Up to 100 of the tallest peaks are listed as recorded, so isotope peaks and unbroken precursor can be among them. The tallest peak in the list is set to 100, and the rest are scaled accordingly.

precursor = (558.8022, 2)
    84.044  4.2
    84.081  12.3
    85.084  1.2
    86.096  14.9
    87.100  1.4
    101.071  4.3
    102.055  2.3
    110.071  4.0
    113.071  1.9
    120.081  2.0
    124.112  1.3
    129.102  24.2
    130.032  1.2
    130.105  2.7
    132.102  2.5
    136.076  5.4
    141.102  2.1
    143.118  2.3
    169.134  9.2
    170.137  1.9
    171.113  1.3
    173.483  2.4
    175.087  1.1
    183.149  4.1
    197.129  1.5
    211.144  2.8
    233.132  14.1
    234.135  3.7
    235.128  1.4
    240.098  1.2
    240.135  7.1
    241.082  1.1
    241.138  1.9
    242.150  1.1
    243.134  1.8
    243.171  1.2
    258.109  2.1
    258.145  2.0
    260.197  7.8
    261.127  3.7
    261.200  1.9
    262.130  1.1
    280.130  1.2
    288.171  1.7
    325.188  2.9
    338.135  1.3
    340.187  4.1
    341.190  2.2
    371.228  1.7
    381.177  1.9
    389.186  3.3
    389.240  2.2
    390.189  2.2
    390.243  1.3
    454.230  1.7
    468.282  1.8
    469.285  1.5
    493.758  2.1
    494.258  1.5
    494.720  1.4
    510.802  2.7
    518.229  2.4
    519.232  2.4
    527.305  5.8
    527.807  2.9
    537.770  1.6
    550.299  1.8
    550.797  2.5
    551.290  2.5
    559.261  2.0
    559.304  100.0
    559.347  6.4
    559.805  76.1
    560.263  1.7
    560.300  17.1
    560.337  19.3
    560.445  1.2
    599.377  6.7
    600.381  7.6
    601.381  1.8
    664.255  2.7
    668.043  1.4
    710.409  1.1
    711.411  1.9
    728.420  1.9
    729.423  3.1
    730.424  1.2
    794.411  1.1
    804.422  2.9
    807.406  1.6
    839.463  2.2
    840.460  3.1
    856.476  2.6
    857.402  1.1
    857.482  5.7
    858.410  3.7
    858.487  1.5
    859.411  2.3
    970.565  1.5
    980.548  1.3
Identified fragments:
immonium L/I: 86.096
a2: 233.132
immonium K-NH3: 84.081
y2: 260.197
y5: 599.377
immonium Q: 101.071
immonium E-H2O: 84.044
int EPL: 340.187
b2: 261.127
a2 isotope: 234.135
b3: 389.186
b3-CH4SO: 325.188
y7: 856.476
y1: 132.102
b4: 518.229
immonium E: 102.055
y3: 389.240
y2 isotope: 261.200
y6: 728.420
int PLEK: 468.282
y3-H2O: 371.228
b4-CH4SO: 454.230
b2-CH4SO: 197.129
immonium L/I isotope: 87.100
y3 isotope: 390.243
y2-NH3: 243.171
immonium K-NH3 isotope: 85.084
b7: 857.402
b2 isotope: 262.130
y6-H2O: 710.409
Best candidate: M[+15.9949]LQEPLEKL - very strong
Molecular formula: C49H85N11O16S
Error: +0.2 ppm
Cleavages seen: 6 of 8
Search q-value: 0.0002
Protein: Cytochrome c oxidase assembly protein COX19 (COX19, Q49B96)
Location: 68-76
Taxon: Homo sapiens
Neutral mass: 1115.590 Da
Order not fixed by the main ion series: M1-L2, P5-L6

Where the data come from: Taxon: Homo sapiens. Recorded for this sample: run type: fraction series; strain: SK-N-MC expressing HLA-A*02:01; material: cells; health: Ewing sarcoma; treatment: interferon gamma; dose: 100 IU/mL; time: 24 h; extract: HLA class I peptides (bb7.2 immunoprecipitation); fraction: 1. Protease: none. Mass spectrometer: Orbitrap Fusion. Fragmentation method: HCD.